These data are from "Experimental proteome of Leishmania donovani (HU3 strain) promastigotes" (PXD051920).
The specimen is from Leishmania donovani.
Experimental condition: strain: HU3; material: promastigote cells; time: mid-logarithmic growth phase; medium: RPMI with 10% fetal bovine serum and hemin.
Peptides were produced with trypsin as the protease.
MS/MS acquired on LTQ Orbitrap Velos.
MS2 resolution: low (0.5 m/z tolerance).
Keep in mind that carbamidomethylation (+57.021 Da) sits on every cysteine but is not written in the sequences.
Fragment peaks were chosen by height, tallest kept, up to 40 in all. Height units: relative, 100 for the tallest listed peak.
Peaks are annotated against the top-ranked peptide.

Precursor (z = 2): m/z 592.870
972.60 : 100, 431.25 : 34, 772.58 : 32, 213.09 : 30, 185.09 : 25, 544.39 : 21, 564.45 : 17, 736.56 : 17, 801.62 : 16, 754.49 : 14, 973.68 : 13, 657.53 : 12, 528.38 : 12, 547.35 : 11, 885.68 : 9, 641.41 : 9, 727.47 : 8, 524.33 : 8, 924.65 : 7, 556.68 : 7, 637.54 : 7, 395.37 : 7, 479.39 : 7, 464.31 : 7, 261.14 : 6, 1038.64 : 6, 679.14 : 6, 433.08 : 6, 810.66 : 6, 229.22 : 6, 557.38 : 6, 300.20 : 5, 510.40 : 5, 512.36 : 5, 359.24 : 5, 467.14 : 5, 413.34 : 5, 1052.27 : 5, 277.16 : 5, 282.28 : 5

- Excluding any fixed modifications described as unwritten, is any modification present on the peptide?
  No, nothing to report.

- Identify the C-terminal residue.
  That is lysine (K).

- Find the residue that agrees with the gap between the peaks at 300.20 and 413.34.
  The gap equals 113.14 and corresponds to leucine or isoleucine (L/I), which has a residue mass of 113.08.

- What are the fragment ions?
  261.14 = y2, 431.25 = y4, 544.39 = y5, 657.53 = y6, 772.58 = y7, 885.68 = y8, 972.60 = y9, 213.09 = b2, 300.20 = b3, 413.34 = b4, 528.38 = b5, 641.41 = b6, 754.49 = b7, 924.65 = b9, 1038.64 = b10, 282.28 = b3-H2O, 395.37 = b4-H2O, 510.40 = b5-H2O, 736.56 = b7-H2O, 185.09 = a2, 973.68 = y9 M+1

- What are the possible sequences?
  LVSLDILGLNK, 99%

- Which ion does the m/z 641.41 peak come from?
  Assignment for m/z 641.41: b6, i.e. the first 6 residues (LVSLDI), charge 1+.